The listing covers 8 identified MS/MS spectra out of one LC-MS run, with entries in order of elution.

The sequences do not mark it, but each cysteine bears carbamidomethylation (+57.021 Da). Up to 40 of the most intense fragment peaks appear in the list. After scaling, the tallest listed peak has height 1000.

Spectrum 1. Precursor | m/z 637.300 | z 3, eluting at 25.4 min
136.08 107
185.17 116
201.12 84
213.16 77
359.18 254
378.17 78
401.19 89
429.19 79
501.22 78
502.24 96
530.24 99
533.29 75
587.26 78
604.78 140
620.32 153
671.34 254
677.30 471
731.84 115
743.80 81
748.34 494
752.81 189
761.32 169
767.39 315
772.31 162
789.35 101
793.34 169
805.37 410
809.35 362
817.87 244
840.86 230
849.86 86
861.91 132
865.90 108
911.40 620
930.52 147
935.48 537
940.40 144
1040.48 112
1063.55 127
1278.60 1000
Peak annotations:
| m/z | ion |
|---|---|
| 533.29 | y5 |
| 620.32 | y6 |
| 767.39 | y7 |
| 935.48 | y9 |
| 1278.60 | y12 |
| 201.12 | b2 |
| 429.19 | internal YAGH |
| 136.08 | imm. Y |
Peptide matches:
#1 VTYAGHPMDPAFSSALDK via the M+3 peak, probability 90%
Mods: none
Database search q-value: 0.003

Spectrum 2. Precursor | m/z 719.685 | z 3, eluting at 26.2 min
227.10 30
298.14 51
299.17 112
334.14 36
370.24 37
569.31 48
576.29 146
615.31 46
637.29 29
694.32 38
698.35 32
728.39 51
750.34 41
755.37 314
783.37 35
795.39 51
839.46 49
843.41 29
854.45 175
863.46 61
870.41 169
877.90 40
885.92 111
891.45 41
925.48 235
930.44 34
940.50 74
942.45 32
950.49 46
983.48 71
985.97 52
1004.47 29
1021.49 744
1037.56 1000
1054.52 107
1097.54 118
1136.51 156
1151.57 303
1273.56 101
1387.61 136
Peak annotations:
| m/z | ion |
|---|---|
| 795.39 | y6 |
| 1021.49 | y8 |
| 1136.51 | y9 |
| 1273.56 | y10 |
| 637.29 | y10 2+ |
| 1387.61 | y11 |
| 694.32 | y11 2+ |
| 885.92 | y15 2+ |
| 942.45 | y16 2+ |
| 985.97 | y17 2+ |
| 1004.47 | y8-NH3 |
Peptide matches:
#1 VSSIGNVINHDPETNEYLR, probability 90%
Mods: none
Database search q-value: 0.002

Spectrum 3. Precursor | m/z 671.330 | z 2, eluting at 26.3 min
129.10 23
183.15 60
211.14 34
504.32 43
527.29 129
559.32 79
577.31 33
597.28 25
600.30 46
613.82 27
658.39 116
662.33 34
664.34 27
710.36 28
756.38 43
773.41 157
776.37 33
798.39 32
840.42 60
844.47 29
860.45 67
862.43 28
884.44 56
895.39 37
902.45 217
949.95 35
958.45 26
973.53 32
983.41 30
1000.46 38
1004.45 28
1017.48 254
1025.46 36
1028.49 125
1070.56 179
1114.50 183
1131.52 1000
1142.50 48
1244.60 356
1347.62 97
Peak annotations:
| m/z | ion |
|---|---|
| 559.32 | y5 |
| 658.39 | y6 |
| 773.41 | y7 |
| 902.45 | y8 |
| 1017.48 | y9 |
| 1131.52 | y10 |
| 1244.60 | y11 |
| 211.14 | b2 |
| 983.41 | b9 |
| 756.38 | y7-NH3 |
| 884.44 | y8-H2O |
| 1000.46 | y9-NH3 |
| 1114.50 | y10-NH3 |
| 183.15 | a2 |
| 662.33 | prec-H2O 2+ |
Peptide matches:
#1 PLNDEDVAEALR, probability 99%
Mods: none
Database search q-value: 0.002

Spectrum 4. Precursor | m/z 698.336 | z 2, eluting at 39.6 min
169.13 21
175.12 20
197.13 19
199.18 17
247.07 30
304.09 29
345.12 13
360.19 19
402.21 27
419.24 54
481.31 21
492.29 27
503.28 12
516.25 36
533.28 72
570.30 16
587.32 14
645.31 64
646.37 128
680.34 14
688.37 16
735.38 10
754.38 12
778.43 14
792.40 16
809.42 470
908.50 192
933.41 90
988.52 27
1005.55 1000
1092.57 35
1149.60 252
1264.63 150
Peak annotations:
| m/z | ion |
|---|---|
| 175.12 | y1 |
| 419.24 | y3 |
| 533.28 | y4 |
| 646.37 | y5 |
| 809.42 | y6 |
| 908.50 | y7 |
| 1005.55 | y8 |
| 503.28 | y8 2+ |
| 1092.57 | y9 |
| 1149.60 | y10 |
| 1264.63 | y11 |
| 247.07 | b2 |
| 304.09 | b3 |
| 402.21 | y3-NH3 |
| 516.25 | y4-NH3 |
| 792.40 | y6-NH3 |
| 988.52 | y8-NH3 |
| 169.13 | internal PV-CO |
| 197.13 | internal PV |
| 360.19 | internal PVY |
| 587.32 | internal PVYLN |
Peptide matches:
#1 MN(deam)GSPVYLNPFR, probability 99%
Mods: deamidation on N2
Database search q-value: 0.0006

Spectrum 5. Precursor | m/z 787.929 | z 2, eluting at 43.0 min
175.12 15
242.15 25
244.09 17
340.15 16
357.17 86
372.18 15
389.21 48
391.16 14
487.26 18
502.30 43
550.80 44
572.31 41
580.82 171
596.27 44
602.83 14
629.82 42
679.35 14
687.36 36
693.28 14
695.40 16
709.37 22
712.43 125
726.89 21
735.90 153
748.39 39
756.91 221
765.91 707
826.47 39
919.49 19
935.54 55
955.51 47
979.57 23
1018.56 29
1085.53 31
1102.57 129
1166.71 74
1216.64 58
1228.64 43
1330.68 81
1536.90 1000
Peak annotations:
| m/z | ion |
|---|---|
| 389.21 | y3 |
| 502.30 | y4 |
| 712.43 | y6 |
| 826.47 | y7 |
| 955.51 | y8 |
| 1102.57 | y9 |
| 1330.68 | y11 |
| 242.15 | b2 |
| 357.17 | b3 |
| 372.18 | y3-NH3 |
| 695.40 | y6-NH3 |
| 340.15 | b3-NH3 |
Peptide matches:
#1 LQDIFENPLINQK via the M+3 peak, probability 99%
Mods: none
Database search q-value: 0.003

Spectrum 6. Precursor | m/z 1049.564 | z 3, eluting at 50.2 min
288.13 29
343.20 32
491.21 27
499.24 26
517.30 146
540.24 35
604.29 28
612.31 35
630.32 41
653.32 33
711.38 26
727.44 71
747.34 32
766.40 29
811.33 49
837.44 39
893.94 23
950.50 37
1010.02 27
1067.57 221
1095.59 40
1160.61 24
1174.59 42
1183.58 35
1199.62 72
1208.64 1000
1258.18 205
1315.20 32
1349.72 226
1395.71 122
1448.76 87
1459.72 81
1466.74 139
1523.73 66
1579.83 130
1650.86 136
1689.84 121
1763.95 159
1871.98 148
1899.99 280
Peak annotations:
| m/z | ion |
|---|---|
| 517.30 | y5 |
| 727.44 | y7 |
| 1067.57 | y10 |
| 1395.71 | y13 |
| 1466.74 | y14 |
| 1579.83 | y15 |
| 1650.86 | y16 |
| 1763.95 | y17 |
| 1095.59 | y21 2+ |
| 1208.64 | y23 2+ |
| 1258.18 | y24 2+ |
| 288.13 | b2 |
| 630.32 | b5 |
| 1448.76 | y14-H2O |
| 1199.62 | y23-H2O 2+ |
| 612.31 | b5-H2O |
| 711.38 | b6-H2O |
| 343.20 | internal TQL |
| 540.24 | internal PENQA |
| 653.32 | internal PENQAI |
Peptide matches:
#1 TWTQLVPENQAILALAGRDPNEPIPSSVK via the M+2 peak, probability 90%
Mods: none
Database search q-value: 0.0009

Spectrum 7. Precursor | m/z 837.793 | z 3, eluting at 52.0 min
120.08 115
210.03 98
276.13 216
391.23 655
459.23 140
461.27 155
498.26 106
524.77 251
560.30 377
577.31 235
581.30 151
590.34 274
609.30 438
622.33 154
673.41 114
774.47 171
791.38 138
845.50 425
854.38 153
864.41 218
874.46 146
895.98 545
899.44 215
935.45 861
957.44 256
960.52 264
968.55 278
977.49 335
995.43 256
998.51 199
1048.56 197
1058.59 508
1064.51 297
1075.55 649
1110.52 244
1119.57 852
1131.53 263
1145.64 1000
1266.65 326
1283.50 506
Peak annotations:
| m/z | ion |
|---|---|
| 590.34 | y6 |
| 774.47 | y8 |
| 845.50 | y9 |
| 1058.59 | y12 |
| 1145.64 | y13 |
| 609.30 | b5 |
| 935.45 | b8 |
| 1048.56 | b9 |
| 524.77 | b9 2+ |
| 1119.57 | b10 |
| 560.30 | b10 2+ |
| 1266.65 | b11 |
| 459.23 | b8-H2O 2+ |
| 120.08 | imm. F |
Peptide matches:
#1 HTELQPTQIAFVSGGVAALGSSLVK via the M+1 peak, probability 90%
Mods: none
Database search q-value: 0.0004

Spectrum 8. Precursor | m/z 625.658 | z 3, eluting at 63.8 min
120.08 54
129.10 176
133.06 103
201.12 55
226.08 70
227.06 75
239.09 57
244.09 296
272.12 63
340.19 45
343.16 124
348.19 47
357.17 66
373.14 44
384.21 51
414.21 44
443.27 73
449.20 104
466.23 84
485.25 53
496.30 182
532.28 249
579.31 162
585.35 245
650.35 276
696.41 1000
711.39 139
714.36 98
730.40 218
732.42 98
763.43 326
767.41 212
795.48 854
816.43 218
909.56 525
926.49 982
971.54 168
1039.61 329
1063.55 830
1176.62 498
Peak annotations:
| m/z | ion |
|---|---|
| 466.23 | y3 |
| 579.31 | y4 |
| 650.35 | y5 |
| 763.43 | y6 |
| 926.49 | y7 |
| 1063.55 | y8 |
| 532.28 | y8 2+ |
| 1176.62 | y9 |
| 244.09 | b2 |
| 343.16 | b3 |
| 129.10 | y1-H2O |
| 449.20 | y3-NH3 |
| 226.08 | b2-H2O |
| 227.06 | b2-NH3 |
| 348.19 | internal YLA |
| 357.17 | internal DQL |
| 485.25 | internal HYLA |
Peptide matches:
#1 DQVDQLLHYLALW(diox)TK, probability 90%
Mods: dioxidation on W13
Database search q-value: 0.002

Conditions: The material is from Polytomella sp. SAG 198.80. Conditions of this sample: strain: SAG 198.80; material: cells; medium: HAP medium with acetate (1 gC/L); time: exponential growth phase. Cleaved with trypsin. The measurements were made on Q Exactive HF.